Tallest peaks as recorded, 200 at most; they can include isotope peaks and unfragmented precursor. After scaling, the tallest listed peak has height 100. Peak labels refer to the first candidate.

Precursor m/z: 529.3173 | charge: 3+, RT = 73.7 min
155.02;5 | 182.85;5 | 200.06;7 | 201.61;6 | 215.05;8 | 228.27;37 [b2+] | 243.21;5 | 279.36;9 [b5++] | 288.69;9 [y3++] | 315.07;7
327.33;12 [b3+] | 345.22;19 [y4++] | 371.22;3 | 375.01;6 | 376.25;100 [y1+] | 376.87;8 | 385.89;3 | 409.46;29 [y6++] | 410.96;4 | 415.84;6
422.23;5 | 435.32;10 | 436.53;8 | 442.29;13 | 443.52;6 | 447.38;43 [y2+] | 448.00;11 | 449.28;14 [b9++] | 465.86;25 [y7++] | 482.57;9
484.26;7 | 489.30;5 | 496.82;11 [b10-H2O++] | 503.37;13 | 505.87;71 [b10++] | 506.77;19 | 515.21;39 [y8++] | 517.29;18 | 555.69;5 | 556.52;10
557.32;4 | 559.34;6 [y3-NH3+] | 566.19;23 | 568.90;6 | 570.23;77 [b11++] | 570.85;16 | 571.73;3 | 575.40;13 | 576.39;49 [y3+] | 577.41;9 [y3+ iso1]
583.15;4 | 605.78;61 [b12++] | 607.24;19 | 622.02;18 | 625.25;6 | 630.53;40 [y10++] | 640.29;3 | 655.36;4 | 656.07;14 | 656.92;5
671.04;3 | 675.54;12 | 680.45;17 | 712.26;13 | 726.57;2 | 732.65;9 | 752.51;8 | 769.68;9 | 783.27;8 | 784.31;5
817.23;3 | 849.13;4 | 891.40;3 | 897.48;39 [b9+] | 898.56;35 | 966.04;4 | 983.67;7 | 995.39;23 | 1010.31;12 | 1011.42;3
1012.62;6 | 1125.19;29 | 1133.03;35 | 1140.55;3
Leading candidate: NLVTEVLGALEAK[TMT6plex] (firm)
Chemical formula: C68[13C]4H125N16[15N]O22
Theoretical neutral mass: 1584.9290 Da
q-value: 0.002
Protein match: Receptor expression-enhancing protein 6 (REEP6, Q96HR9)
Measured neutral mass: 1584.930 Da
Order taken from the database: N1-L2, T4-E5, G8-A9

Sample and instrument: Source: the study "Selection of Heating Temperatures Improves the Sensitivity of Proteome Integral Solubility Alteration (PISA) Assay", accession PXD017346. The specimen is from Homo sapiens. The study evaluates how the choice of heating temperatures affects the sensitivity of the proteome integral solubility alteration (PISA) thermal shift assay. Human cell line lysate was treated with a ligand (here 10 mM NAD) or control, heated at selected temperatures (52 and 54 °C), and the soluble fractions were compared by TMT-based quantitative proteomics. Recorded for this sample: material: cell line lysate. The enzyme used for digestion was trypsin. Spectra were acquired by CID fragmentation; the instrument was Orbitrap Fusion. Fragment tolerance: 0.5 m/z.